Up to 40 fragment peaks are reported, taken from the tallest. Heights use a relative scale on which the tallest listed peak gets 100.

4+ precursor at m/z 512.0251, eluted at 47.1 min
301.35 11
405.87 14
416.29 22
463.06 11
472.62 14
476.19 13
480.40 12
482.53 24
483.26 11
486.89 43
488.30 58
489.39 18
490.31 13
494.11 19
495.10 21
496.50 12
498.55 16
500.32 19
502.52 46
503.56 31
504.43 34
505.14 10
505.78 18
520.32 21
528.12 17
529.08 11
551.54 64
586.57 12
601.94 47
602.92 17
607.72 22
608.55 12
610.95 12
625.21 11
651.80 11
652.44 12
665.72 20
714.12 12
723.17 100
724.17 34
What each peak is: b(5)++ at 301.35, b(7)++ at 416.29, y(4)-H2O at 483.26, y(9)++ at 486.89, b(4) at 488.30, b(4) isotope at 489.39, y(10)++ at 551.54, y(13)++ at 723.17
Top hit: KPYVLN(+0.98)DLEAEASLPEKK
Posterior probability: 70%
Precursor neutral mass: 2044.071 Da

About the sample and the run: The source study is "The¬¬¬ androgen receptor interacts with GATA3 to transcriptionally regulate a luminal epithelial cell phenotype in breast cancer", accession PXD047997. This one is from Homo sapiens. Conditions of this sample: material: breast cancer cell line chromatin; extract: chromatin immunoprecipitation (RIME). Digest: trypsin. The instrument in this experiment was LTQ Orbitrap Velos; ions were fragmented by CID. MS2 resolution: low (0.5 m/z tolerance).